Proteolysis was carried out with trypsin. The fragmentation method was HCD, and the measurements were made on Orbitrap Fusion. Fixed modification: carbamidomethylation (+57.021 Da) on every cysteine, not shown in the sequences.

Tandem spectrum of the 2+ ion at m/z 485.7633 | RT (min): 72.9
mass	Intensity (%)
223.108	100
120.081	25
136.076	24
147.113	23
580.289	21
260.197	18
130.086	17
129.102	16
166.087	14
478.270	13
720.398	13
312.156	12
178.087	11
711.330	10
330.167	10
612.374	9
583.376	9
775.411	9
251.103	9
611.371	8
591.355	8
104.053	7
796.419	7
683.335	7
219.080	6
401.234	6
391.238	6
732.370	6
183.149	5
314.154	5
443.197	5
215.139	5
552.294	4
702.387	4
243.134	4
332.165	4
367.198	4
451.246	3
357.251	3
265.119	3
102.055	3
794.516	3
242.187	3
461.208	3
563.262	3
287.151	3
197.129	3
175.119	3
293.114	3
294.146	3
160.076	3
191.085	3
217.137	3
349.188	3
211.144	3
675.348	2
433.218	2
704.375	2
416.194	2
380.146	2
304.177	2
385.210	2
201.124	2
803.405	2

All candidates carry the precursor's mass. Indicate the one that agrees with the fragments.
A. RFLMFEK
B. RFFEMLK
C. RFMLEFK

B; RFFEMLK. In terms of matched b and y ions, the counts are 2 for A, 7 for B and 2 for C.

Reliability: 0.99
Explained peaks: immonium E 102.055 | immonium M 104.053 | immonium F 120.081 | y1-H2O+ 129.102 | y1-NH3+ 130.086 | y1+ 147.113 | y2-H2O+ 242.187 | y2+ 260.197 | b2-NH3+ 287.151 | b2+ 304.177 | y3+ 391.238 | b3+ 451.246 | a4+ 552.294 | b4-NH3+ 563.262 | b4+ 580.289 | a5+ 683.335 | b5+ 711.330
Probably mixed in: SYEISMLK (2+, m/z 485.75): b2+ 251.103 | b3+ 380.146 | y4+ 478.270 | y5+ 591.355 | y6+ 720.398